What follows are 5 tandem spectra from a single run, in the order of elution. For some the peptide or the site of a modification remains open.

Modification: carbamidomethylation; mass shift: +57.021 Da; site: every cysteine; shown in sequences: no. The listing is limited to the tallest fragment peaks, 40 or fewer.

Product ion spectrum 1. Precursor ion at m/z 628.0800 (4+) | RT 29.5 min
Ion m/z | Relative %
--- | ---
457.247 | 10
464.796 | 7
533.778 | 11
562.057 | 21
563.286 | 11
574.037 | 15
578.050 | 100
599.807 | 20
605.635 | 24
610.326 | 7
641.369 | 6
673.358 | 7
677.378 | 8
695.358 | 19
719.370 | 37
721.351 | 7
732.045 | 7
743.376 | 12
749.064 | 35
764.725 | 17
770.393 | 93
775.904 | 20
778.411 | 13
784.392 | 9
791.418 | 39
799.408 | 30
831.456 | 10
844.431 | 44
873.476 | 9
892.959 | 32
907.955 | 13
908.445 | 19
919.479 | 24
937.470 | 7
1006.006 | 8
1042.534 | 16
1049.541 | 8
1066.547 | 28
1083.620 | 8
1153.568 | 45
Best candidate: ISPEM(+15.99)KEKIGNLSFQNYRPNK (0.90)
Precursor neutral mass: 2508.291 Da
Residues whose order the peaks leave open: P3-K8, G10-L12, Y17-K21
Assigned peaks:
- y8²⁺, 533.778
- y19⁴⁺, 578.050
- y20⁴⁺, 599.807
- y5, 677.378
- y12²⁺, 719.370
- y19³⁺, 770.393
- y13²⁺, 775.904
- y6, 791.418
- y20³⁺, 799.408
- y14-NH3²⁺, 831.456
- b16-H2O²⁺, 907.955
- b16-NH3²⁺, 908.445
- y7, 919.479
- y8, 1066.547
- y9, 1153.568

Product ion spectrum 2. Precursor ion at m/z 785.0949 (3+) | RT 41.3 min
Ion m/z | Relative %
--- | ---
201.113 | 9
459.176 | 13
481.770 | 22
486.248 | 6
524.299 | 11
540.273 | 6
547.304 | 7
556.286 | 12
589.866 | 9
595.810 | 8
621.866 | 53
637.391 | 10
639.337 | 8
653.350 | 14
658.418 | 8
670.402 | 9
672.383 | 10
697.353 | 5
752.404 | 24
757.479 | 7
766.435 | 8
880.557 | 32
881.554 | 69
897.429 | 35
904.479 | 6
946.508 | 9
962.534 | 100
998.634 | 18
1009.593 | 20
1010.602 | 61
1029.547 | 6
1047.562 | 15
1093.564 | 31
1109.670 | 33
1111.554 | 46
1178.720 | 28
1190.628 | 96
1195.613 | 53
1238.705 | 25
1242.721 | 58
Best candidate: HIGM(+15.99)IAGGSGITPM(+15.99)LQVIDAIVK (0.90)
Precursor neutral mass: 2352.263 Da
Residues whose order the peaks leave open: H1-A6, G7-G10, P13-M14, L15-Q16, I18-K23
Assigned peaks:
- b12²⁺, 556.286
- y11-CH4SO²⁺, 589.866
- b13-H2O²⁺, 595.810
- y11²⁺, 621.866
- b6, 639.337
- y6, 658.418
- y12²⁺, 672.383
- y7, 757.479
- b10, 897.429
- y9, 998.634
- b12-CH4SO, 1047.562
- b12-H2O, 1093.564
- b12, 1111.554
- y11-CH4SO, 1178.720
- b13-H2O, 1190.628
- y11, 1242.721

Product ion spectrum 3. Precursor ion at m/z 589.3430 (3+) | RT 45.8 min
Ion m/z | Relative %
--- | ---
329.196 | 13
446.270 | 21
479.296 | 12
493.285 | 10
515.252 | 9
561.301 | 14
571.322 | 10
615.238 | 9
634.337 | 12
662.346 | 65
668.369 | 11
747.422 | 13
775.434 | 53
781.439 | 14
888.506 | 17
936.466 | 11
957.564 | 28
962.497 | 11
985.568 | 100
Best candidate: GLLADPTLPLLTDSALR (0.90)
Precursor neutral mass: 1765.007 Da
Residues whose order the peaks leave open: G1-T7, S14-R17
Assigned peaks:
- y4, 446.270
- y9²⁺, 493.285
- y5, 561.301
- y6, 662.346
- b7, 668.369
- y7, 775.434
- b8, 781.439
- y8, 888.506
- y9, 985.568

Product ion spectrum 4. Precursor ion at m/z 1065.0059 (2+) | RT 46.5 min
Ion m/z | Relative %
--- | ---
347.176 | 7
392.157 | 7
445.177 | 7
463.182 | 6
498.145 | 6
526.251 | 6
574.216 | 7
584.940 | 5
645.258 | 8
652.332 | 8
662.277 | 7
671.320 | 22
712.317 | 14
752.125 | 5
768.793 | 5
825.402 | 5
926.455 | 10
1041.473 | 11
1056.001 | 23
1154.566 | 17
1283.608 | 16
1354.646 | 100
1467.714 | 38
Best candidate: QAFDEAIAELDTLGEESYK (0.99)
Precursor neutral mass: 2127.997 Da
Residues whose order the peaks leave open: Q1-F3, D4-A6, G14-E15, E16-K19
Assigned peaks:
- b3, 347.176
- b4-NH3, 445.177
- int(AFDE), 463.182
- y4, 526.251
- b5-NH3, 574.216
- b6-NH3, 645.258
- b6, 662.277
- y6, 712.317
- y7, 825.402
- y8, 926.455
- y9, 1041.473
- prec-H2O²⁺, 1056.001
- y10, 1154.566
- y11, 1283.608
- y12, 1354.646
- y13, 1467.714

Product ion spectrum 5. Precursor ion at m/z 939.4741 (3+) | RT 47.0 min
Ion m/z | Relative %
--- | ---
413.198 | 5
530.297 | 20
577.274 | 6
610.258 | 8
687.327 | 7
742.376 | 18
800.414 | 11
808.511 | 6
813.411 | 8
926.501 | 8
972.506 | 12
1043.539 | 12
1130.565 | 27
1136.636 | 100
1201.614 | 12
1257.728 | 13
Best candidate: EKYSGISYADLFQLASATAIEEAGGPK (0.60) or something else (0.40)
Precursor neutral mass: 2815.400 Da
Assigned peaks:
- y7, 687.327
- y8, 800.414
- y10, 972.506
- y11, 1043.539
- y12, 1130.565
- y13, 1201.614
Another precursor seems to contribute: YSEITFPILAPDPATNK, 2+, precursor 938.99. Ions: y5 530.297, y7 742.376, y8 813.411, y9 926.501, y11 1136.636

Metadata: The sample originates from Arabidopsis thaliana. Cleaved with trypsin. Mass spectrometer used: Q Exactive.